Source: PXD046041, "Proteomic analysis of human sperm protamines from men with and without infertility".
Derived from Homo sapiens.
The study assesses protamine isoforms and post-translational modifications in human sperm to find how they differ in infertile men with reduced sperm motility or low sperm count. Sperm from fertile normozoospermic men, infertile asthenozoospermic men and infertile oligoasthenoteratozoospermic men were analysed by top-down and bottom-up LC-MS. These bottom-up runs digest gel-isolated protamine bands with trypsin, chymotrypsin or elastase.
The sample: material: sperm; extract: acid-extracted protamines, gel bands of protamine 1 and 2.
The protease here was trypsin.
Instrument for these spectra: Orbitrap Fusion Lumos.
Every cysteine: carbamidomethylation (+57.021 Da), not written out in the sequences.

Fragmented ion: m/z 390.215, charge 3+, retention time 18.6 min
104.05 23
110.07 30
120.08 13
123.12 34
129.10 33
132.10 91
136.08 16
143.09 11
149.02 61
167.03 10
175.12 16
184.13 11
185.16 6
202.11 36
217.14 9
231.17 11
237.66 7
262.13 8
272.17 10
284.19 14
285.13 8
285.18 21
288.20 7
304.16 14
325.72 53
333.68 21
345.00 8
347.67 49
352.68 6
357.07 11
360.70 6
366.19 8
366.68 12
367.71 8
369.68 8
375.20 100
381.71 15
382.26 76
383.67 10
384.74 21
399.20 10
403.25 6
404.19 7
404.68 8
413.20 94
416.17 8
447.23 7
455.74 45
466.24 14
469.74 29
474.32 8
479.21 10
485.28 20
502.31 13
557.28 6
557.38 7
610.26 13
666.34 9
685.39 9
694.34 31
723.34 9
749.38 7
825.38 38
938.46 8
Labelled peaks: 132.10 y1 +I, 231.17 y2 +V, 557.28 b5, 694.34 b6 +H, 347.67 b6++, 825.38 b7 +M, 413.20 b7++, 938.46 b8 +I, 469.74 b8++, 404.19 b7-H2O++, 404.68 b7-NH3++, 416.17 int. FHM, 479.21 int. GHFH, 104.05 immonium M, 110.07 immonium H, 120.08 immonium F
Likeliest peptide: SKGHFHMIVI, probability 98%
Formula: C54H85N15O12S
Theoretical neutral mass: 1167.6223 Da
Intensity explained: 34%
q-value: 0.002
Protein's organism: Homo sapiens
Precursor neutral mass: 1167.623 Da
Peptide ends: one end was not made by the enzyme
Order not fixed by the main ion series: S1-F5